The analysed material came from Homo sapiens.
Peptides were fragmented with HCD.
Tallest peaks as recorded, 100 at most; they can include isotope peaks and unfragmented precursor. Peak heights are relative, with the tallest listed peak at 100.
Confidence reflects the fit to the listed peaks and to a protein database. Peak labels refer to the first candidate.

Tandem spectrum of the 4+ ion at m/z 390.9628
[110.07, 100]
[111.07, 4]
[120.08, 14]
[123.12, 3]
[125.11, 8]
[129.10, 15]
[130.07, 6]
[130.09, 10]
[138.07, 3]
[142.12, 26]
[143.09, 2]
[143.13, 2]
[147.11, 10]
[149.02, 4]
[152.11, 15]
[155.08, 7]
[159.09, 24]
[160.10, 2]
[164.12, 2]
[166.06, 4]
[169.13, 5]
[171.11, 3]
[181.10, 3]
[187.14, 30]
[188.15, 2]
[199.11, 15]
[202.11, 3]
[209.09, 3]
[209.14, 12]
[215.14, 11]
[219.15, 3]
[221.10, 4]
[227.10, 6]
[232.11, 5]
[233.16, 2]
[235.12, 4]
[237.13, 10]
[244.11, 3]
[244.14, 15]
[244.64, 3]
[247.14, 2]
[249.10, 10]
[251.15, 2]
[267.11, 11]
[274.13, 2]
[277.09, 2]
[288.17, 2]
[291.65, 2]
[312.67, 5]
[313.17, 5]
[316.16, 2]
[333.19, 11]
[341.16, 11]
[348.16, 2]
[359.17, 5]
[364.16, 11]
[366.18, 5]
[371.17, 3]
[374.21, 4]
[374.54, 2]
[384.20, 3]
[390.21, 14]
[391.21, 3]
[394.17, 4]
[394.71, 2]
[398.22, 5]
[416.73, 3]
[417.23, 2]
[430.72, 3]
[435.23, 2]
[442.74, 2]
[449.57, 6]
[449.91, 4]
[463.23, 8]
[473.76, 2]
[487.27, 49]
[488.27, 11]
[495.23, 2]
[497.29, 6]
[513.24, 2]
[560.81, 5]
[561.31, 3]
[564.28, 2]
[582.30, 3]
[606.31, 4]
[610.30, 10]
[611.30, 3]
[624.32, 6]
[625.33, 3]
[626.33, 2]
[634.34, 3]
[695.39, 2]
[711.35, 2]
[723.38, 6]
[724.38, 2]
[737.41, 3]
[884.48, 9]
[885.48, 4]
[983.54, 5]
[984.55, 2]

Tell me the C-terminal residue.
It is lysine (K).

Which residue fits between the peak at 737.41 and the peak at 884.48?
Peak-to-peak difference 147.07; matches phenylalanine (F), residue mass 147.07.

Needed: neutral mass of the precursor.
It is 1559.822 Da, since (m/z − 1.00728) × 4 gives that value.

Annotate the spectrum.
147.11 y1 +K, 333.19 y2 +W, 487.27 y4 +PG, 244.14 y4++, 624.32 y5 +H, 312.67 y5++, 737.41 y6 +I, 884.48 y7 +F, 442.74 y7++, 983.54 y8 +V, 560.81 y9++ +H, 374.21 y9+++, 313.17 y10++++ +E, 449.57 y11+++ +P, 215.14 b2 +LT, 129.10 y1-H2O, 130.09 y1-NH3, 316.16 y2-NH3, 187.14 a2, 155.08 int PG, 171.11 int TP-CO, 181.10 int TP-H2O, 199.11 int TP, 209.09 int PE-H2O, 209.14 int HV-CO, 219.15 int VF-CO, 227.10 int PE, 235.12 int HP, 237.13 int HV, 244.11 int GW, 247.14 int VF, 249.10 int EH-H2O, 251.15 int IH, 267.11 int EH, 341.16 int PGW, 348.16 int EHV-H2O, 364.16 int PEH, 366.18 int EHV, 384.20 int HVF, 398.22 int FIH, 463.23 int PEHV, 497.29 int HVFI, 513.24 int EHVF, 610.30 int PEHVF, 723.38 int PEHVFI, 110.07 imm(H), 120.08 imm(F), 159.09 imm(W), 111.07 imm(H) isotope, 160.10 imm(W) isotope, 188.15 a2 isotope, 244.64 y4++ isotope, 374.54 y9+++ isotope, 449.91 y11+++ isotope, 488.27 y4 isotope, 561.31 y9++ isotope, 611.30 int PEHVF isotope, 625.33 y5 isotope, 626.33 y5 2nd isotope, 724.38 int PEHVFI isotope, 885.48 y7 isotope, 984.55 y8 isotope

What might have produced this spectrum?
LTPEHVFIHPGWK (99%)